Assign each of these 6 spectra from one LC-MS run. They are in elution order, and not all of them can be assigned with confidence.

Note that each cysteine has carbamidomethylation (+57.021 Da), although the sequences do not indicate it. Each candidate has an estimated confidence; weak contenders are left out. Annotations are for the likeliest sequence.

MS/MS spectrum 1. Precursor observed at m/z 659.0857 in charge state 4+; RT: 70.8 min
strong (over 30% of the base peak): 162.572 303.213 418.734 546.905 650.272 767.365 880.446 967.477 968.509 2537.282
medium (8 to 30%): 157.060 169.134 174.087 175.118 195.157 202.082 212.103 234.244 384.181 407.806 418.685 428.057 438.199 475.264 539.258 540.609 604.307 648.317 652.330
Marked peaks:
y_1	175.12
y_2	303.21
y_4	475.26
y_5	604.31
y_6	767.37
y_6++	384.18
y_7	880.45
y_8	967.48
b_2	202.08
a_2	174.09
Rank 1: NSTLETLHQNSITQVSIYEGDKR (90%)
PTMs: none

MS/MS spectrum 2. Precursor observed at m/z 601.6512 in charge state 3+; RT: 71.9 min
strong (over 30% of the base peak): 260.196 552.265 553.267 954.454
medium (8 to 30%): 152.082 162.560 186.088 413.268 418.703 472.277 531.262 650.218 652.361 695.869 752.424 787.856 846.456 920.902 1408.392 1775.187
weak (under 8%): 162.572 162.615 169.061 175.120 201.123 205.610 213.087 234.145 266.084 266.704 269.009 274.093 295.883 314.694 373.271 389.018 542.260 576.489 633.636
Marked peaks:
y_2	260.20
y_4	472.28
y_11++	652.36
y_12++	695.87
y_13++	752.42
b_2	186.09
b_2-NH3	169.06
Rank 1: ANNLSTNNKFNIPDLK (90%)
PTMs: none

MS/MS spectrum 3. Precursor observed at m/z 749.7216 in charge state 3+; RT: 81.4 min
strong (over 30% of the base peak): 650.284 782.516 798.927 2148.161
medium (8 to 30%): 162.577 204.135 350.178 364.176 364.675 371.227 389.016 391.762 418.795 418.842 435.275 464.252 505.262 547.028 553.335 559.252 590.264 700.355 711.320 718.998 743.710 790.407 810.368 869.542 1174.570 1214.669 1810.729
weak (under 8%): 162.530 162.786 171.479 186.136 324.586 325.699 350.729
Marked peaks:
y_7	782.52
y_7++	391.76
y_8	869.54
y_8++	435.28
y_11	1214.67
y_15++	798.93
b_3	371.23
y_15-NH3++	790.41
b_5-H3PO4	553.34
b_6-H3PO4++	325.70
p-H2O+++	743.71
Rank 1: KLEIS(ph)PPTSDTESPLKSPLK (90%)
PTMs: phosphorylation on S5

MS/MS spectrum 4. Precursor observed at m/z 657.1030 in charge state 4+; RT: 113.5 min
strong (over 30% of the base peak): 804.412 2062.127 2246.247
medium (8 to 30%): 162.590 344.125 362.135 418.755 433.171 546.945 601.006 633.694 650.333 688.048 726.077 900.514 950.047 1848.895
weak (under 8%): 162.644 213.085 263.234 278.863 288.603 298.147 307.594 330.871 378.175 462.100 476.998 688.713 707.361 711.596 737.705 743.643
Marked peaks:
y_7	707.36
y_8	804.41
y_16++	900.51
y_17++	950.05
y_17+++	633.69
y_18	2062.13
y_18+++	688.05
y_20	2246.25
b_3-H2O	362.14
b_4-H2O	433.17
int(PD)	213.09
Rank 1: ESYAIYVYKVLKQVHPDTGISSK (90%)
PTMs: none

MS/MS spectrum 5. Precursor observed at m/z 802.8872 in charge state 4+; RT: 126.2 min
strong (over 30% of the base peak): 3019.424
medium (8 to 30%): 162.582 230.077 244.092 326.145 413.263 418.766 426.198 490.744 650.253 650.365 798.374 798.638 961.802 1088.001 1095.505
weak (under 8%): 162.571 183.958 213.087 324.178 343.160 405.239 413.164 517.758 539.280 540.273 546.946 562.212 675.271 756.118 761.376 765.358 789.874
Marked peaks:
y_6	765.36
y_8++	490.74
y_9	1095.51
y_18++	1088.00
y_24+++	961.80
b_3	326.15
b_9++	517.76
b_14++	798.37
p-NH3++++	798.64
Rank 1: TSHMDVLIHFEEGVLYEIDSKNESCKK (60%)

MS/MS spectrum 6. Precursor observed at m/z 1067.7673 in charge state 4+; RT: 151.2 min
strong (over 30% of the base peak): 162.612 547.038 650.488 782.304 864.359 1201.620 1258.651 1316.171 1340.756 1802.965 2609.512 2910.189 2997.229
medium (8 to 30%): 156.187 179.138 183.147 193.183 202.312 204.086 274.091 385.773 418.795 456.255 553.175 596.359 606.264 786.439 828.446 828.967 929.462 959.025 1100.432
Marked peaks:
y_7	786.44
y_13	1340.76
y_16++	828.45
y_17	1802.97
y_22++	1201.62
b_6	782.30
Rank 1: S(ph)RTLDEPLSETDTLDLNDQELFSEVGPSITVSVAEKPR (45%); else SRT(ph)LDEPLSETDTLDLNDQELFSEVGPSITVSVAEKPR (15%)

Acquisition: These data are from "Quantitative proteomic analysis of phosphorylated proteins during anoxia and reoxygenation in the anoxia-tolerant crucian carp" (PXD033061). The sample derives from Carassius carassius. Recorded for this sample: material: brain; extract: phosphopeptides (TiO2 enrichment). Digestion protease: trypsin. Mass spectrometer used: Q Exactive.